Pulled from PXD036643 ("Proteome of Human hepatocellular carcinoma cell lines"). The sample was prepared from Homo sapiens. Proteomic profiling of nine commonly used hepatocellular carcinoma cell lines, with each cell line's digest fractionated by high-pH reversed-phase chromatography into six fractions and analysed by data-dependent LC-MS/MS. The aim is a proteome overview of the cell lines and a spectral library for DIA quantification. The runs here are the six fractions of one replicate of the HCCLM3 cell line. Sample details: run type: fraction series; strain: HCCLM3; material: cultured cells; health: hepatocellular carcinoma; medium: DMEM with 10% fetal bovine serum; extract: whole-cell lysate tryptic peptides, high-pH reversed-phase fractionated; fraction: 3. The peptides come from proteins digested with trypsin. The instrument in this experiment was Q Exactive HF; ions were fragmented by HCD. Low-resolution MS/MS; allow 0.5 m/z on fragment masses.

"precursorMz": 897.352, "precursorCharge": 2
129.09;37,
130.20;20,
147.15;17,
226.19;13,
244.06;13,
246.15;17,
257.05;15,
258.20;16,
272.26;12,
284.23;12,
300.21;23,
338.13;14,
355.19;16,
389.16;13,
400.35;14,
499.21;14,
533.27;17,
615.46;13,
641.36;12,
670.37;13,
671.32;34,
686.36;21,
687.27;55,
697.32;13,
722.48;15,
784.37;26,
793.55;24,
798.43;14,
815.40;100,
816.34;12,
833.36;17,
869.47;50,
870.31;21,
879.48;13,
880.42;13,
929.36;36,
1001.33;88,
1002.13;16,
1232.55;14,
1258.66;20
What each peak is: 147.15 y1, 389.16 y4, 533.27 y6, 793.55 y8, 1232.55 y12, 246.15 b3, 1001.33 b11, 129.09 y1-H2O, 258.20 y2-NH3, 1002.13 b11 iso1
Call: MGGGGAMNMGDPYGSGGQK, carrying a sodium ion in place of a proton (+21.982 Da) at an undetermined site 40%
Neutral mass: 1792.689 Da